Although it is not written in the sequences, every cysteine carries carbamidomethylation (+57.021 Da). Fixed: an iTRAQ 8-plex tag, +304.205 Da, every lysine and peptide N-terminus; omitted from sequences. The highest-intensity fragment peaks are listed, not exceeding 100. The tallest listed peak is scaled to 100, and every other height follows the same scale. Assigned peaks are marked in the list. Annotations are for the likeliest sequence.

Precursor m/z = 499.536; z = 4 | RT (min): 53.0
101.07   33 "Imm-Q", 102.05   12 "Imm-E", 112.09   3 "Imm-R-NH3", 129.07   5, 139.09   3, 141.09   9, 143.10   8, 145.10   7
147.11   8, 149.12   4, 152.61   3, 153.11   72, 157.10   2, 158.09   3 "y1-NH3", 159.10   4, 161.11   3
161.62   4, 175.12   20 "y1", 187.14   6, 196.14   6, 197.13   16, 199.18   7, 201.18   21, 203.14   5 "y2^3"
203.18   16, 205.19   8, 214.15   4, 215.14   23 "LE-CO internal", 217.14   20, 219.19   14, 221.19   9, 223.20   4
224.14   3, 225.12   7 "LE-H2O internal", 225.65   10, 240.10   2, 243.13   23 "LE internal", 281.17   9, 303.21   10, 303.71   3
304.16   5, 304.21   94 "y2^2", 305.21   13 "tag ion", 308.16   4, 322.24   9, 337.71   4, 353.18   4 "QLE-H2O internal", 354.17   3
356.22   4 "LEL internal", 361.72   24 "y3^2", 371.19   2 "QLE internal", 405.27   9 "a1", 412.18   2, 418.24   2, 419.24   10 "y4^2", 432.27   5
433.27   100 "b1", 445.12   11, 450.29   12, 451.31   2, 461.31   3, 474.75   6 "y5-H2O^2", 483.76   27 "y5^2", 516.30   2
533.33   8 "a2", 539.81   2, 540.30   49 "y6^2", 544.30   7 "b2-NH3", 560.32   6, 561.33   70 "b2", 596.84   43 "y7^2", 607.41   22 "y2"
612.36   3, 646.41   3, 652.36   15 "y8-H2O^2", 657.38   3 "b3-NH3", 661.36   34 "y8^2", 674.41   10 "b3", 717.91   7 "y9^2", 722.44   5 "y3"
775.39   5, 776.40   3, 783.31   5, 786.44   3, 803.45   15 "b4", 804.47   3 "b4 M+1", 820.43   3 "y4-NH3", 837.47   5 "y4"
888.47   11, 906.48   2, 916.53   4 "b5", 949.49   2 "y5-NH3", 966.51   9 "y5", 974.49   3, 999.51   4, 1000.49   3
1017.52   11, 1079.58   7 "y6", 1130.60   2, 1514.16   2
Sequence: QQLELLEDDKR (prob. 99%)
Modifications: only the fixed ones
Elemental formula: C72[13C]14H147N23[15N]2O28
Calculated mass: 1994.1258 Da
Cleavages seen: 10 of 10
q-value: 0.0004
Measured neutral mass: 1994.115 Da
Residues the ladder does not order: none

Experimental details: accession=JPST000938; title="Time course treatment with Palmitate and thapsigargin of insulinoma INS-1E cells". The sample derives from Rattus rattus. Experimental condition: material: INS-1E insulinoma cells; strain: INS-1E. Enzymatic digestion was performed using trypsin. Note that the data were acquired on LTQ Orbitrap Velos with HCD fragmentation.